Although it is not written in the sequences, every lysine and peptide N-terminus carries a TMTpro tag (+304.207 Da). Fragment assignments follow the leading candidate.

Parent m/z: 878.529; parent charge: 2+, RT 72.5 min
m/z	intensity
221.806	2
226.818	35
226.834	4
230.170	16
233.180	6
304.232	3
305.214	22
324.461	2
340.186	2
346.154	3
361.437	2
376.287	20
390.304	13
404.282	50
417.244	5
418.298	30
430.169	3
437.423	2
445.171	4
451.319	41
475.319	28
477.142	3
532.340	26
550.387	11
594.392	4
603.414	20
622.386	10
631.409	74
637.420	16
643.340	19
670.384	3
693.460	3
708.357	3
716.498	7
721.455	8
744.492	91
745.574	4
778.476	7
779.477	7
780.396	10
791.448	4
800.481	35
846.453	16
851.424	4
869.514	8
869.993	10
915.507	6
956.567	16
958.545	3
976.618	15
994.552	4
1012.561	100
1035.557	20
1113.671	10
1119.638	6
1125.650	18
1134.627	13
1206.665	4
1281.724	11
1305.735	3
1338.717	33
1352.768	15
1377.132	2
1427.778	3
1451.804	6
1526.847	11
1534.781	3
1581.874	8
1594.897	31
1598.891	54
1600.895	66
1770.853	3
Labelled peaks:
| m/z | ion |
|---|---|
| 451.32 | y1 +K |
| 550.39 | y2 +V |
| 637.42 | y3 +S |
| 800.48 | y4 +Y |
| 915.51 | y5 +D |
| 1012.56 | y6 +P |
| 1125.65 | y7 +I |
| 1281.72 | y9 +GV |
| 1352.77 | y10 +A |
| 404.28 | b1 +V |
| 475.32 | b2 +A |
| 532.34 | b3 +G |
| 631.41 | b4 +V |
| 744.49 | b5 +I |
| 956.57 | b7 +PD |
| 1119.64 | b8 +Y |
| 1206.67 | b9 +S |
| 1305.74 | b10 +V |
| 994.55 | y6-H2O |
| 376.29 | a1 |
| 603.41 | a4 |
| 716.50 | a5 |
| 869.51 | precursor-H2O++ |
| 305.21 | tag ion |
Proposed sequence: VAGVIPDYSVK [near certain, 99%]
Modified residues: only the fixed ones
Chemical formula: C69[13C]14H136N14[15N]4O22
Monoisotopic mass: 1755.0428 Da
Bonds covered: 10 of 10
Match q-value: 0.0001
Protein match: Amine oxidase, flavin-containing (Bd2540, Q6MK71)
Precursor neutral mass: 1755.043 Da
Residues whose order the peaks leave open: none
Probably co-isolated: IGFVGVVHPELER, charge 2, m/z 878.51; its peaks: y3 417.24, b3 622.39, y5 643.34, b4 721.46, b5 778.48, y6 780.40, b7 976.62, y9 1035.56, b8 1113.67, y10 1134.63, y12 1338.72

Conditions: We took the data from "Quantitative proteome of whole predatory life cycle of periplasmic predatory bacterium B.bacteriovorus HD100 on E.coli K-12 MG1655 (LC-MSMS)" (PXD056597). Origin (species): Bdellovibrio bacteriovorus HD100. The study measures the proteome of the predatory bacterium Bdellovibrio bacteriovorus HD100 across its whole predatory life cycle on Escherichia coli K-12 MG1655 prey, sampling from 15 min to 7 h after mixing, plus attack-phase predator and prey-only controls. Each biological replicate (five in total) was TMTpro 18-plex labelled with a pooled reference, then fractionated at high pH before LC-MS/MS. Sample details: strain: HD100 and K-12 MG1655; material: cell pellet; genotype: wild type; medium: Ca/HEPES buffer. Digestion protease: trypsin. MS/MS acquired on Orbitrap Fusion Lumos.